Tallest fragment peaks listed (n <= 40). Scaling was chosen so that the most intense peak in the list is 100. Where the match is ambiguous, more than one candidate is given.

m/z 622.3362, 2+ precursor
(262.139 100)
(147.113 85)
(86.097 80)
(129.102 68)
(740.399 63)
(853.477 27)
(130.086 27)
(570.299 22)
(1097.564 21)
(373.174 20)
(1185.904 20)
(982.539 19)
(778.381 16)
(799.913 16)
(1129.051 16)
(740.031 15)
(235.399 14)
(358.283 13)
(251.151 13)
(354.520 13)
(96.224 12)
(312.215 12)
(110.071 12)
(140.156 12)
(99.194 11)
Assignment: (cam)-RVQELGLEDK
Confidence in the match: low, 45%
Next best: RVQE(cam)LGLEDK - very low, 20%
Measured neutral mass: 1242.658 Da
Marked peaks (best match): 147.113 -> y1 | 262.139 -> y2 | 570.299 -> b4 | 740.399 -> b6 | 853.477 -> b7 | 982.539 -> b8 | 1097.564 -> b9 | 129.102 -> y1-H2O | 130.086 -> y1-NH3 | 373.174 -> y3-H2O | 86.097 -> imm(L/I)

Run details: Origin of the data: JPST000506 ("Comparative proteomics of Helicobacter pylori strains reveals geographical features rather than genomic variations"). The sample: organism: Helicobacter pylori. Proteins were digested with trypsin.